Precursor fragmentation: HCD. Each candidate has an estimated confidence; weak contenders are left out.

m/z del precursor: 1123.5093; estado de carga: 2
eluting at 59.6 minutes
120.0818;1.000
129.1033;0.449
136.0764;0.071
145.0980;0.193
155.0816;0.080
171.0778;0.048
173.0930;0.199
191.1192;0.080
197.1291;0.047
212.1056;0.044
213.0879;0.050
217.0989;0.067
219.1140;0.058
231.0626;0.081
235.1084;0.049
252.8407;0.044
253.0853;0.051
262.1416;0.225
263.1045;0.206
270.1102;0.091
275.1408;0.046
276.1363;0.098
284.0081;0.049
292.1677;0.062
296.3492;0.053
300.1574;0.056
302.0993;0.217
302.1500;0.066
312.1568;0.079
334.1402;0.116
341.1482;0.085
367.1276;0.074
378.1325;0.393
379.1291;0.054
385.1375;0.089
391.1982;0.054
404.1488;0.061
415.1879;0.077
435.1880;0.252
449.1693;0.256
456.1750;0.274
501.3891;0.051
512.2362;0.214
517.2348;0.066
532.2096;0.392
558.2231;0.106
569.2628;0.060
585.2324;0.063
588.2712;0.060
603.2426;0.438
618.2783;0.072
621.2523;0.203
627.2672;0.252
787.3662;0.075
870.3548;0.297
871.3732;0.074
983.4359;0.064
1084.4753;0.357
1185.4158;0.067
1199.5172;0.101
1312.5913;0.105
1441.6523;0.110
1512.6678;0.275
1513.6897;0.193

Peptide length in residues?
20 residues in total.

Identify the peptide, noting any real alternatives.
TAFDDAIAELDTLNEDSYKD
Match confidence: almost certain, 99%
Lower-ranked matches: none found

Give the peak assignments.
262.1416 y2; 512.2362 y4; 627.2672 y5; 870.3548 y7; 983.4359 y8; 1084.4753 y9; 1199.5172 y10; 1312.5913 y11; 1441.6523 y12; 1512.6678 y13; 173.0930 b2; 435.1880 b4; 621.2523 b6; 155.0816 b2-H2O; 302.1500 b3-H2O; 532.2096 b5-H2O; 603.2426 b6-H2O; 787.3662 b8-H2O; 145.0980 a2; 292.1677 a3; 191.1192 internal-AF-CO; 219.1140 internal-AF; 231.0626 internal-DD; 235.1084 internal-FD-CO; 263.1045 internal-FD; 300.1574 internal-DAI; 302.0993 internal-DDA; 334.1402 internal-AFD; 378.1325 internal-FDD; 449.1693 internal-AFDD; 120.0818 F immonium; 136.0764 Y immonium

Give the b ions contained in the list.
b2, b4 and b6.

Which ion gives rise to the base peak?
m/z 120.0818: F immonium, the immonium ion of phenylalanine.

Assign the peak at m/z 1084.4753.
That's y9 at m/z 1084.4753, in other words the last 9 residues (TLNEDSYKD), charge 1+.